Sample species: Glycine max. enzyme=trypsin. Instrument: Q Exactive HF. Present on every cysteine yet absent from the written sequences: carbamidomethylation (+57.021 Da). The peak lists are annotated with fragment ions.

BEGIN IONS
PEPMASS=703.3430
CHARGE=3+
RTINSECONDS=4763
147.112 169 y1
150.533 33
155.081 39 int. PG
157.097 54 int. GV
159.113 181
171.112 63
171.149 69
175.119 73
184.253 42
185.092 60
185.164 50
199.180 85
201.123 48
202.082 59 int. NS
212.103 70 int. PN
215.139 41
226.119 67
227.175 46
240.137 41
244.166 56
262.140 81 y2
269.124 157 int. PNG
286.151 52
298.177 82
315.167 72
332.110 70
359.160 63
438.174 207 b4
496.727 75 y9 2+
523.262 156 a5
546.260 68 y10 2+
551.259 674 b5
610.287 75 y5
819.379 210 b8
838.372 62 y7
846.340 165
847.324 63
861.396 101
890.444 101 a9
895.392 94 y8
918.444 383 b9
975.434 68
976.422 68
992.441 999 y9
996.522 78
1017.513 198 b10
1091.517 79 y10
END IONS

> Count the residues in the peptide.
It has 20 residues.

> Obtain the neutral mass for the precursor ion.
The neutral mass is 2107.007 Da, from (m/z − 1.00728) × 3.

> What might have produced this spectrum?
GDQHLPNGVVVPGNNNSFDK
Reliability: confident

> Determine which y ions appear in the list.
y1, y2, y5, y7, y8, y9 and y10.